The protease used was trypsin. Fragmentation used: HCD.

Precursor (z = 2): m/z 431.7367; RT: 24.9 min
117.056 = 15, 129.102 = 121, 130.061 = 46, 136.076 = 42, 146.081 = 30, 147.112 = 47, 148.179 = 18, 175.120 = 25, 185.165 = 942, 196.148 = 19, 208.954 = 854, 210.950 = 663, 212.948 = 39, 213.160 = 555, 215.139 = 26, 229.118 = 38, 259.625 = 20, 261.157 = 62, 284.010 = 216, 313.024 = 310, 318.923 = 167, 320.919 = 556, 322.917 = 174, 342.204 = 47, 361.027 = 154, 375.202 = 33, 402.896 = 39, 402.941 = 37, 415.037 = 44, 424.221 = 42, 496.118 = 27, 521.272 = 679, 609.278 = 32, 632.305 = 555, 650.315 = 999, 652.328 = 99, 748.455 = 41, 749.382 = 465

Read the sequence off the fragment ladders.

Given a precursor m/z of 431.7367 and a charge of 2+, the neutral mass equals 861.459 Da.

Take water plus a proton (19.018) as the start and read the y series from the C-terminus:
y1 147.112: +128.094 = K
y2 261.157: +114.045 = N
y3 424.221: +163.064 = Y
y4 521.272: +97.051 = P
y5 650.315: +129.043 = E
y6 749.382: +99.067 = V
Delta mass, final y ion to intact peptide (MH+): 113.08 = L/I

b ions, from the N-terminus, starting at a proton (1.007):
b2 213.160: +212.153 = possibly L/I + V
b3 342.204: +129.044 = E

The matched sequence, IVEPYNK, has a theoretical mass of 861.460 Da. The steps do not tell L from I, so the letters chosen there are not shown by the ladders.

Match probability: 99%
Ions assigned:
mz,ion
650.315,y5
185.165,a2
521.272,y4
213.160,b2
632.305,y5-H2O
749.382,y6
129.102,y1-H2O
261.157,y2
342.204,b3
147.112,y1
424.221,y3
136.076,Imm-Y
229.118,int(VE)
375.202,y6(2+)